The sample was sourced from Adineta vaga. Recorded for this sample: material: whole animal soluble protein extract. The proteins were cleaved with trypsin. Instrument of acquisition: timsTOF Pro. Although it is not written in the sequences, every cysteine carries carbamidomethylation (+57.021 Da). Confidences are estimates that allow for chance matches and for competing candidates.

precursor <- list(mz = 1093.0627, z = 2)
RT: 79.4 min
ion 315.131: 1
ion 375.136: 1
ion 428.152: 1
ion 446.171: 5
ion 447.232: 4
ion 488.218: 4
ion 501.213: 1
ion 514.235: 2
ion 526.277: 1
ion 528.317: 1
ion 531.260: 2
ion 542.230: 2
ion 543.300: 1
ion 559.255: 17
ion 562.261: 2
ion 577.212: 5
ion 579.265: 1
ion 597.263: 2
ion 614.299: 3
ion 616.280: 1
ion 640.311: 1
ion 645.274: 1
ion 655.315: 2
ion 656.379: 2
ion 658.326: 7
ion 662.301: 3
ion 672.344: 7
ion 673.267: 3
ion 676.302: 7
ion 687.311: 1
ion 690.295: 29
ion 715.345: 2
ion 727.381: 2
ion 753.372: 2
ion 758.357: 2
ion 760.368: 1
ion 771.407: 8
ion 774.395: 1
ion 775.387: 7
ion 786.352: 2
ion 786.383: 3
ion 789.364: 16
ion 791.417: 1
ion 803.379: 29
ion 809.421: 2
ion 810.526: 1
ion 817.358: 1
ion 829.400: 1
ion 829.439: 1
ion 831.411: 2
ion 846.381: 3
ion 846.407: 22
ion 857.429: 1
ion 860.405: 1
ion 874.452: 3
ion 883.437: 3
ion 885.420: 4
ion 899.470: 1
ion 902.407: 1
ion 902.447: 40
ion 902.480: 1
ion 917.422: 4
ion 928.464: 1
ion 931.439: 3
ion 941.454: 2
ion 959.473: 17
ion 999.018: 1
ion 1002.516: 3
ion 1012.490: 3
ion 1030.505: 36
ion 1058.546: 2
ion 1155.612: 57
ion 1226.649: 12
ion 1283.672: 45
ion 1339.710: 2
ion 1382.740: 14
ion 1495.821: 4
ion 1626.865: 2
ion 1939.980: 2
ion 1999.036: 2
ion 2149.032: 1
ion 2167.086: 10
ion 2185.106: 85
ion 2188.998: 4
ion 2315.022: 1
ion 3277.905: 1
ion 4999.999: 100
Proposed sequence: IMDQAMLVGAPVIGLNDSGGAR [0.99]
Modifications: none
Share of listed intensity explained: 65%
Bonds covered: 12 of 21
Residues the ladder does not order: I1-Q4, P11-I13, G14-L15, S18-G20, A21-R22
Assigned peaks:
447.232	y5
562.261	y6
676.302	y7
846.407	y9
1155.612	y12
1283.672	y14
1382.740	y15
1495.821	y16
1626.865	y17
488.218	b4
559.255	b5
690.295	b6
803.379	b7
902.447	b8
959.473	b9
1030.505	b10
1339.710	b13
1939.980	b20
542.230	b5-NH3
673.267	b6-NH3
786.352	b7-NH3
885.420	b8-NH3
941.454	b9-H2O
1012.490	b10-H2O
531.260	a5
662.301	a6
775.387	a7
874.452	a8
1002.516	a10
2185.106	p
315.131	int(DQA)
375.136	int(MDQ)
446.171	int(MDQA)